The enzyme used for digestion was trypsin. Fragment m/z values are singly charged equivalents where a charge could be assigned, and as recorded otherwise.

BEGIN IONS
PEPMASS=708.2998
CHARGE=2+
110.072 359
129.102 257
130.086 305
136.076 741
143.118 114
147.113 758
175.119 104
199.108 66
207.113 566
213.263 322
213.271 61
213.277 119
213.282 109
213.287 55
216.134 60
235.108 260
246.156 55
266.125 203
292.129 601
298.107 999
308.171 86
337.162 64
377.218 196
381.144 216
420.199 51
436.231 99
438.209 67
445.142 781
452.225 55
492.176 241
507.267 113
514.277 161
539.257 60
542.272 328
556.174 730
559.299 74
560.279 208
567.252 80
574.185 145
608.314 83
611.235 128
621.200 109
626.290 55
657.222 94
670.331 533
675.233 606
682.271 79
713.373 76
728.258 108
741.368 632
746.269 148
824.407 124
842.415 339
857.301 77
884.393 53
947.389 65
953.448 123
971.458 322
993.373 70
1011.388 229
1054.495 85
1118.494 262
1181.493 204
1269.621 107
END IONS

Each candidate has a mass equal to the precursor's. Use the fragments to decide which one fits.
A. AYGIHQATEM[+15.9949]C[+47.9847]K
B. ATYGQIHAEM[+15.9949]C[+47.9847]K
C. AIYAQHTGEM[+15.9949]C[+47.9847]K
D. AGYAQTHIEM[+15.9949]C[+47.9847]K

Answer: A
For the b and y ions, the match counts are 16 for A, 7 for B, 7 for C and 8 for D.

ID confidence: high, 90%
Peak assignments: 110.072 [immonium H], 129.102 [y1-H2O], 130.086 [y1-NH3], 136.076 [immonium Y], 147.113 [y1], 207.113 [a2], 235.108 [b2], 266.125 [int. HQ], 292.129 [b3], 298.107 [y2], 308.171 [int. GIH], 337.162 [int. HQA], 381.144 [y3-CH4SO], 436.231 [int. GIHQ], 438.209 [int. HQAT], 445.142 [y3], 514.277 [a5], 542.272 [b5], 556.174 [y4-H2O], 574.185 [y4], 611.235 [y5-CH4SO], 657.222 [y5-H2O], 670.331 [b6], 675.233 [y5], 682.271 [y6-CH4SO], 713.373 [a7], 728.258 [y6-H2O], 741.368 [b7], 746.269 [y6], 824.407 [b8-H2O], 842.415 [b8], 857.301 [y7-NH3], 947.389 [y8-CH4SO], 953.448 [b9-H2O], 971.458 [b9], 993.373 [y8-H2O], 1011.388 [y8], 1054.495 [b10-CH4SO], 1118.494 [b10], 1181.493 [y10]